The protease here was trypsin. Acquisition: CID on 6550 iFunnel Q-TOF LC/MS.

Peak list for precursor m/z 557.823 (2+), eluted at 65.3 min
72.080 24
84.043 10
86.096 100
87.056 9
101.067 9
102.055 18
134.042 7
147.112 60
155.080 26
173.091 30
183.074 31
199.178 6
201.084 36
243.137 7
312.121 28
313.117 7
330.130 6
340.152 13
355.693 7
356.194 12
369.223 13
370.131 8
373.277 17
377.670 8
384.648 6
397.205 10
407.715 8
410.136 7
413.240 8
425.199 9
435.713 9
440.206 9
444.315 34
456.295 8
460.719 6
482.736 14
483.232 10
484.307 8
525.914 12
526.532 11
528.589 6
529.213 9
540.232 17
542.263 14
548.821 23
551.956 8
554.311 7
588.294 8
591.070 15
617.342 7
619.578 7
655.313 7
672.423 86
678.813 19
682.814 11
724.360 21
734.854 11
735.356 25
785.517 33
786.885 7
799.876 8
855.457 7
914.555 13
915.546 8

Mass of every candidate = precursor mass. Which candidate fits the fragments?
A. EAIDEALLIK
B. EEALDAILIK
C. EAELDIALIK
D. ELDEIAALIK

EAELDIALIK (C). Matched fragment ions of the b and y series: 5 for A, 6 for B, 9 for C and 5 for D.

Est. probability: 0.99
Identified fragments: 84.043 immonium E-H2O; 86.096 immonium L/I; 102.055 a1; 147.112 y1; 173.091 a2; 183.074 b2-H2O; 201.084 b2; 312.121 b3-H2O; 330.130 b3; 373.277 y3; 413.240 internal LDIA; 425.199 b4-H2O; 444.315 y4; 540.232 b5-H2O; 548.821 precursor-H2O(2+); 672.423 y6; 724.360 b7-H2O; 785.517 y7; 855.457 b8; 914.555 y8